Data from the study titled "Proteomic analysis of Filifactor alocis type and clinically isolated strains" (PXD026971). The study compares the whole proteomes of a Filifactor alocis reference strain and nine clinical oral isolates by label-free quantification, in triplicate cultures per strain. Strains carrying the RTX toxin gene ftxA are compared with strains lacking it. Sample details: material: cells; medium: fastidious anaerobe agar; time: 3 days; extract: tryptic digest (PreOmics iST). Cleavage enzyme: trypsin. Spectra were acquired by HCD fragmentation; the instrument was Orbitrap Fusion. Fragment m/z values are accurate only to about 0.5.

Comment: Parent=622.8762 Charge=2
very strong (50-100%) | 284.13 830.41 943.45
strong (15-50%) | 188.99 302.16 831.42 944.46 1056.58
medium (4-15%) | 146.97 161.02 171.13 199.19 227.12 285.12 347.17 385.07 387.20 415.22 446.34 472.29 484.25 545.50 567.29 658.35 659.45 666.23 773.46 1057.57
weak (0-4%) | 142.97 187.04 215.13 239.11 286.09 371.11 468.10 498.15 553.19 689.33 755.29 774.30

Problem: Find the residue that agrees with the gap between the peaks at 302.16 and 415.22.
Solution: Measured gap 113.06 versus residue mass 113.08: a match to leucine or isoleucine (L/I).

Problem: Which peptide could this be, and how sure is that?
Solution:
  STLIGDIVVSLK | 99%

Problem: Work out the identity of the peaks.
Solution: 830.41 [y8], 284.13 [b3-H2O], 943.45 [y9], 831.42 [y8 iso1], 944.46 [y9 iso1], 1056.58 [y10], 188.99 [b2], 302.16 [b3], 446.34 [y4], 347.17 [y3], 1057.57 [y10 iso1], 161.02 [a2], 171.13 [b2-H2O], 773.46 [y7], 415.22 [b4], 658.35 [y6], 545.50 [y5], 146.97 [y1], 659.45 [y6 iso1], 774.30 [y7 iso1]

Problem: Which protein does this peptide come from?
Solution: PRC-barrel domain-containing protein (HMPREF0389_00412, D6GS56), residues 97 to 108.